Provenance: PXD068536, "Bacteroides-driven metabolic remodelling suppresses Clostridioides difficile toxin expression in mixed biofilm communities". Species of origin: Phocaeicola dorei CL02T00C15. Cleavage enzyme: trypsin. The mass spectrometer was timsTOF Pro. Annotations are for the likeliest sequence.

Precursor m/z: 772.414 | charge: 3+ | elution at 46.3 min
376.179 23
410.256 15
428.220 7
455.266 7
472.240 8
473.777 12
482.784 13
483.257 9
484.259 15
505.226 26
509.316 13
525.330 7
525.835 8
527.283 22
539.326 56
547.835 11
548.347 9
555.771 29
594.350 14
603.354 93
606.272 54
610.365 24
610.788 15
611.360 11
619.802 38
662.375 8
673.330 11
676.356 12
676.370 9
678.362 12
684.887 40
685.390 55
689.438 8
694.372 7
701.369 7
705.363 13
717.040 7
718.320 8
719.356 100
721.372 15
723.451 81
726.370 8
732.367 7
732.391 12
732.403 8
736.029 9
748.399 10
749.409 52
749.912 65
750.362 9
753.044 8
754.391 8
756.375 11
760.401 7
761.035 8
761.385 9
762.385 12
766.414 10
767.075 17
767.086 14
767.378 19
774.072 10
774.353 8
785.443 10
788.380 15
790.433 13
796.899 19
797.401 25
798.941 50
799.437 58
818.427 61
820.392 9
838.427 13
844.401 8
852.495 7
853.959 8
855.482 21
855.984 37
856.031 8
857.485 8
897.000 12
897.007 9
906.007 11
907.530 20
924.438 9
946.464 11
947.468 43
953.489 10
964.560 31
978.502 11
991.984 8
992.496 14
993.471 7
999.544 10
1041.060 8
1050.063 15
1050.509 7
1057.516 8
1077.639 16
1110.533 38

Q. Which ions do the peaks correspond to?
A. y(4) at 376.179, y(5) at 505.226, y(6) at 606.272, y(7) at 719.356, y(8) at 818.427, y(9) at 947.468, y(10) at 1110.533, y(10)++ at 555.771, y(11)++ at 619.802, y(15)++ at 796.899, y(18)++ at 953.489, b(4) at 410.256, b(5) at 509.316, b(6) at 610.365, b(7) at 723.451, b(9) at 907.530, b(10) at 964.560, b(10)++ at 482.784, b(11) at 1077.639, b(11)++ at 539.326, b(12)++ at 603.354, b(13)++ at 684.887, b(14)++ at 749.409, b(15)++ at 798.941, b(16)++ at 855.482, b(17)++ at 906.007, y(11)-H2O++ at 610.788, y(15)-NH3++ at 788.380, b(10)-H2O++ at 473.777, b(12)-H2O++ at 594.350, b(13)-NH3++ at 676.370, b(15)-NH3++ at 790.433, b(17)-H2O++ at 897.000, parent-H2O+++ at 766.414, internal-PSGLQ at 483.257, b(13)++ iso1 at 685.390, b(14)++ iso1 at 749.912, y(15)++ iso1 at 797.401, b(15)++ iso1 at 799.437, b(16)++ iso1 at 855.984

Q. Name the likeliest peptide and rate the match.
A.
1) RPGVVTLPSGLQYEVITEGN[Deamidated]GK: 90%